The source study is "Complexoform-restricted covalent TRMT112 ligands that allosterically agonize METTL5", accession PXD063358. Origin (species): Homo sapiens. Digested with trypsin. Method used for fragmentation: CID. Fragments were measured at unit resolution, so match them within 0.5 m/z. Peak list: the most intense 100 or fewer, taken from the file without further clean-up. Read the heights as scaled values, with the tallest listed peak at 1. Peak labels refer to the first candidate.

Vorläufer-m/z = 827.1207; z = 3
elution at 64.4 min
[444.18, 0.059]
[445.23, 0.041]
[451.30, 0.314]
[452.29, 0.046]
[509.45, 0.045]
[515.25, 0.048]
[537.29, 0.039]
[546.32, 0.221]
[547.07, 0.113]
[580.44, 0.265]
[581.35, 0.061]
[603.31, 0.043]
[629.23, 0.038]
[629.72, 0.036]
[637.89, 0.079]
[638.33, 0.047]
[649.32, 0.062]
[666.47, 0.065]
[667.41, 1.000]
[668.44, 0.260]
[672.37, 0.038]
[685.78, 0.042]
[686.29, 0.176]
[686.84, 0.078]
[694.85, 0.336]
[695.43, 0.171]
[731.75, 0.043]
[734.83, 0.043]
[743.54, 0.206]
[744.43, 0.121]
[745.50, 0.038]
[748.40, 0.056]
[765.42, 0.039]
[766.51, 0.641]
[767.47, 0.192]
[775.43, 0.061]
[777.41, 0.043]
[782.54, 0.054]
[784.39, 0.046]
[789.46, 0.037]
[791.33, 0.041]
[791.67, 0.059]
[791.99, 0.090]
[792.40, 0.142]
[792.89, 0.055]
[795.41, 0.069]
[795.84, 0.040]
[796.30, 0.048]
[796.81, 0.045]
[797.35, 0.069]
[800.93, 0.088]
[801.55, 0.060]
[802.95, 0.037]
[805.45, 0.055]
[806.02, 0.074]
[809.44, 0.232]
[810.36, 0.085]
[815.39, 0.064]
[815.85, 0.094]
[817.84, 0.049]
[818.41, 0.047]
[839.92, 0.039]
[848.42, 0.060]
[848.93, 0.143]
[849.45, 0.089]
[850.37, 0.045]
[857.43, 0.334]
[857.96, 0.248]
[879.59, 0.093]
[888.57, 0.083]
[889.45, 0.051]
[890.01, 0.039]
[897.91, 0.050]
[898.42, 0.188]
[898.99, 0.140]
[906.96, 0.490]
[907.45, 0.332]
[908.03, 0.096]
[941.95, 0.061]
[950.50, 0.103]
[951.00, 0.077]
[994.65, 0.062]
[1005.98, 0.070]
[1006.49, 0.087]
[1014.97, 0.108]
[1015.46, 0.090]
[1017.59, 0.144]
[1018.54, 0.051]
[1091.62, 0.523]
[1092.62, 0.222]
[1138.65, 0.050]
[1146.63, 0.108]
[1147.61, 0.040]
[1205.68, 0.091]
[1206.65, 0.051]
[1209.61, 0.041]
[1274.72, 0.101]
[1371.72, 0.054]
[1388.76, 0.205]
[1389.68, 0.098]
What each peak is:
| m/z | ion |
|---|---|
| 451.30 | y1 +K[TMTpro] |
| 580.44 | y2 +E |
| 667.41 | y3 +S |
| 766.51 | y4 +V |
| 879.59 | y5 +I |
| 994.65 | y6 +D |
| 1091.62 | y7 +P |
| 546.32 | y7(2+) |
| 1205.68 | y8 +N |
| 603.31 | y8(2+) |
| 775.43 | b4 |
| 888.57 | b5 +L |
| 1017.59 | b6 +E |
| 1146.63 | b7 +E |
| 1274.72 | b8 +Q |
| 637.89 | b8(2+) |
| 1388.76 | b9 +N |
| 694.85 | b9(2+) |
| 743.54 | b10(2+) +P |
| 800.93 | b11(2+) +D |
| 857.43 | b12(2+) +I |
| 906.96 | b13(2+) +V |
| 950.50 | b14(2+) +S |
| 1014.97 | b15(2+) +E |
| 791.99 | b11-H2O(2+) |
| 848.93 | b12-NH3(2+) or b12-H2O(2+) |
| 1006.49 | b15-NH3(2+) or b15-H2O(2+) |
| 452.29 | y1 isotope |
| 581.35 | y2 isotope |
| 668.44 | y3 isotope |
| 767.47 | y4 isotope |
| 889.45 | b5 isotope |
| 1018.54 | b6 isotope |
| 1092.62 | y7 isotope |
| 1147.61 | b7 isotope |
| 1206.65 | y8 isotope |
| 1389.68 | b9 isotope |
ID: DINK[TMTpro]LEEQNPDIVSEK[TMTpro] (prob. 99%)
PTMs: a TMTpro tag on K4 and a TMTpro tag on K16 | Elemental formula: C95[13C]14H181N23[15N]4O37 | Error: -2.4 ppm | Explained intensity: 60% | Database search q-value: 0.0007 | Source protein: Tyrosine-protein kinase JAK1 (JAK1, P23458) | Protein positions: 844-859 | Taxon: Homo sapiens | Precursor neutral mass: 2478.340 Da | Order not shown by the fragments: D1-K4